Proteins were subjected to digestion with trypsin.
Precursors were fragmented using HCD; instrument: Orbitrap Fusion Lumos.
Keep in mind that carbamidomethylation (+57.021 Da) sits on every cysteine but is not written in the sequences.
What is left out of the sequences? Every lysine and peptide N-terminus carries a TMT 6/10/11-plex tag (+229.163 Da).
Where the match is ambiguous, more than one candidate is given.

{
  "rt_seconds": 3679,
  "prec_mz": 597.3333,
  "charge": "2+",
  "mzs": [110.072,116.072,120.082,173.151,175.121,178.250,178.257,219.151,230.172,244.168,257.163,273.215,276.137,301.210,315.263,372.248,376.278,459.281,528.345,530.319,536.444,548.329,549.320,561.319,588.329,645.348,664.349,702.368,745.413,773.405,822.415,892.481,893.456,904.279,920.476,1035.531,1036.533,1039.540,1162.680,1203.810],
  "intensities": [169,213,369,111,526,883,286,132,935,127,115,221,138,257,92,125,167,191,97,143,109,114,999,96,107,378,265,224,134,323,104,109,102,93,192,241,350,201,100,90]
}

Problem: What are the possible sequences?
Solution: AASAN(+0.98)GAFVR (secure)

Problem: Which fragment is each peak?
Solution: 120.082 is F immonium, 175.121 is y_1, 230.172 is cleaved tag, 257.163 is y_2-NH3, 273.215 is a_1, 276.137 is internal GAF, 301.210 is b_1, 372.248 is b_2, 459.281 is b_3, 530.319 is b_4, 549.320 is y_5, 588.329 is parent-H2O++, 645.348 is b_5, 664.349 is y_6, 702.368 is b_6, 745.413 is a_7, 773.405 is b_7, 822.415 is y_8, 892.481 is a_8, 893.456 is y_9, 920.476 is b_8

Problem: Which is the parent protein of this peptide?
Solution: Putative cell wall binding repeat 2-containing protein (Dhaf_2155, B8FS51), residues 485 to 494.

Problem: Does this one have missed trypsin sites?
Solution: None were missed.

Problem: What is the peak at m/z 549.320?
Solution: The m/z 549.320 peak is y_5, meaning the last 5 residues (GAFVR), charge 1+.